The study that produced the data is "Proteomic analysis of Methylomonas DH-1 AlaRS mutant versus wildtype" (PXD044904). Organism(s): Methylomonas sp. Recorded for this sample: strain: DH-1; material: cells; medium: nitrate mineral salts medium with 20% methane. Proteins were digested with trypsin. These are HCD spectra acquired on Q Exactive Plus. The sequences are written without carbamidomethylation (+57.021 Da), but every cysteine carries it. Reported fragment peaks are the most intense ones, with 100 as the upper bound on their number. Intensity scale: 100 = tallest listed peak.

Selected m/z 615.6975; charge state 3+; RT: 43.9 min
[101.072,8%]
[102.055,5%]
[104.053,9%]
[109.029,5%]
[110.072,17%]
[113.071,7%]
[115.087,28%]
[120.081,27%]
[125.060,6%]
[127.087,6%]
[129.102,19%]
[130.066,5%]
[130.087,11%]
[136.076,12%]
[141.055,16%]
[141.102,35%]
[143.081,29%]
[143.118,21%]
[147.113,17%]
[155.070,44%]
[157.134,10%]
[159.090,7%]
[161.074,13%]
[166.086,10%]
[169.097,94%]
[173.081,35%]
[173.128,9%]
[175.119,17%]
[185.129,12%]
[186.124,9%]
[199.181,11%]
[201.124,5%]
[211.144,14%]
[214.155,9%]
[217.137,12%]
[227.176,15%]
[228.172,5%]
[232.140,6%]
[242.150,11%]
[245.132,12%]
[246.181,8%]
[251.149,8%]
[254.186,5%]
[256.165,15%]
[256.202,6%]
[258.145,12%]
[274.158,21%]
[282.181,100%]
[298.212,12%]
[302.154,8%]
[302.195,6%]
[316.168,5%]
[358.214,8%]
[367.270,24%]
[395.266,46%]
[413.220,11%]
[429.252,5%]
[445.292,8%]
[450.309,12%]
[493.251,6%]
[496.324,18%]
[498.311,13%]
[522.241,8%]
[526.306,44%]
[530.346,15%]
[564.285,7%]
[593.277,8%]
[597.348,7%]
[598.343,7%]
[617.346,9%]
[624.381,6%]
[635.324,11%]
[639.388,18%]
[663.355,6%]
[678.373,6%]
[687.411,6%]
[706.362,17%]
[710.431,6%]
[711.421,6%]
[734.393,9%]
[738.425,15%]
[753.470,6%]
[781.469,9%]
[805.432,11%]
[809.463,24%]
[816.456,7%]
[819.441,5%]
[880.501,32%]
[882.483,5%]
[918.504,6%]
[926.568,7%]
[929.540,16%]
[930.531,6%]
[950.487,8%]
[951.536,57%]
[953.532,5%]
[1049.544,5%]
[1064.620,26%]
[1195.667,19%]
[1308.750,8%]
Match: AAIPALLMIAAANQHLVK, secure
Elemental formula: C84H145N23O21S
Calculated mass: 1844.0706 Da
Share of listed intensity explained: 43%
Backbone bonds with an ion: 14 of 17
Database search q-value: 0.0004
Explained peaks: 282.181 is int(AIP); 951.536 is y9; 395.266 is int(IPAL); 526.306 is int(PALLM); 880.501 is y8; 143.081 is b2; 115.087 is a2; 1064.620 is y10; 809.463 is y7; 129.102 is y1-H2O; 1195.667 is y11; 496.324 is y4; 639.388 is int(PALLMI); 110.072 is imm. H; 147.113 is y1; 738.425 is y6; 256.165 is b3; 298.212 is int(ALL); 130.087 is y1-NH3; 104.053 is imm. M; 781.469 is b8; 246.181 is y2; 101.072 is imm. Q; 1308.750 is y12; 358.214 is int(LLM); 493.251 is int(NQHL); 753.470 is a8; 711.421 is y13^2+; 624.381 is y5; 316.168 is int(MIA); 429.252 is int(ALLM); 228.172 is a3